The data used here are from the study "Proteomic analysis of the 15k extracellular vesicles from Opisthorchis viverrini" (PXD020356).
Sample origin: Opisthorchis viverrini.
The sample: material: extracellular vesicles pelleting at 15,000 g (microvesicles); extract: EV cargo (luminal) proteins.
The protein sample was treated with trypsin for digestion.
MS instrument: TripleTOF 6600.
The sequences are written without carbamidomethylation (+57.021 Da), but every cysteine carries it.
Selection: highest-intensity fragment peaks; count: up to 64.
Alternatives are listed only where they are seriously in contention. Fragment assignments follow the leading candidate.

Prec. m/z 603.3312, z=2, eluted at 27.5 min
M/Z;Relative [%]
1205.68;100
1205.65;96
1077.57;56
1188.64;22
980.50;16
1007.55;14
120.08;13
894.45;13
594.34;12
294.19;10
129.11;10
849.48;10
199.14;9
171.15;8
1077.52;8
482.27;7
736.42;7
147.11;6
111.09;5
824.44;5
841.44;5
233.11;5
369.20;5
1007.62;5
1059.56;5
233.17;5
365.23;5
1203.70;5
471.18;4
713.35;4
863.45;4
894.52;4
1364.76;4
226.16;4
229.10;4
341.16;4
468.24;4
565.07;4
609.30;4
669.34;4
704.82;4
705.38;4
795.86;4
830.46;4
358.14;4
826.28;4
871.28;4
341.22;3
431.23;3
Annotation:
imm. F: 120.08
y1: 147.11
b2: 226.16
int(PME): 358.14
parent-H2O(2+): 594.34
b7: 841.44
y7: 849.48
y8: 980.50
b9: 1059.56
y9: 1077.57
Interpretation: KPMEILEAFK
Conf.: 0.95
PTMs: none
Calculated monoisotopic mass: 1204.6526 Da
Backbone bonds with an ion: 5 of 9
Protein's organism: Opisthorchis viverrini
Order not shown by the fragments: E4-E7, A8-F9